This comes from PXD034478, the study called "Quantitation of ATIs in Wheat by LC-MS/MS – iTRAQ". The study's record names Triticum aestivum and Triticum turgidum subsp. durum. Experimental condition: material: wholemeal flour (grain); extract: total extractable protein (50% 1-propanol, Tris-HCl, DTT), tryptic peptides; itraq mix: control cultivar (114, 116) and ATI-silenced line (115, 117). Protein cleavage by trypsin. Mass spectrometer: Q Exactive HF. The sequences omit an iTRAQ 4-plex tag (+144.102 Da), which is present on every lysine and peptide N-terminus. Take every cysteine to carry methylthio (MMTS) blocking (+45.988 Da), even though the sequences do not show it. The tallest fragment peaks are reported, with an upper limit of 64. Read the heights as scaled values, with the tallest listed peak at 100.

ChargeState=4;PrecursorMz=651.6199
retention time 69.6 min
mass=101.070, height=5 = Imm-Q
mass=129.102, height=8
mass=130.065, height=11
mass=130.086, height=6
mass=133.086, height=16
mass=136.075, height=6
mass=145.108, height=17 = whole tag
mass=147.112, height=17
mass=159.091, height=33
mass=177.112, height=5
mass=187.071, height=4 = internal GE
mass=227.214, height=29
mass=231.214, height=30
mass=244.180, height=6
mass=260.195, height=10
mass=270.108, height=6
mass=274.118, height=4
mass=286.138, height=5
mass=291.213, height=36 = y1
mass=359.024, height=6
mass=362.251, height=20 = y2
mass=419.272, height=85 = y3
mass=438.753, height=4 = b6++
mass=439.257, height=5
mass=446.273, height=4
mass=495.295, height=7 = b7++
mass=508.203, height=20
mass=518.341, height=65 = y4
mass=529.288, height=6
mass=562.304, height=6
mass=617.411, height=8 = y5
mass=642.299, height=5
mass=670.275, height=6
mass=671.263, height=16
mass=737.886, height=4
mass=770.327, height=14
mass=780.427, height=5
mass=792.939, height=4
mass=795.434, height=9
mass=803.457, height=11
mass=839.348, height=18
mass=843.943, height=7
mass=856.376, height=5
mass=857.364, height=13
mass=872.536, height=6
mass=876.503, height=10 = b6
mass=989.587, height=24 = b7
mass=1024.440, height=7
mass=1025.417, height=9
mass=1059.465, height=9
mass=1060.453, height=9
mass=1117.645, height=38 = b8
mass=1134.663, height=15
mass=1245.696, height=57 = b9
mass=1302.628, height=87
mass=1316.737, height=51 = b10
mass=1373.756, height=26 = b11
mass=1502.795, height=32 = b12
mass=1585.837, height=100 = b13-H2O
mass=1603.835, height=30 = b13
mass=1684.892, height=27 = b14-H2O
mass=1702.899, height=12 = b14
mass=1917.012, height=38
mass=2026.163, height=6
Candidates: {"DKTGSVLQQAGETVVNAVVGAK": "probable"}
Molecular formula: C104[13C]9H195N30[15N]3O36 | Calculated mass: 2602.4655 Da | Explained intensity: 55% | Observed mass: 2602.450 Da | Stretches of unproven order: D1-V6, V15-A17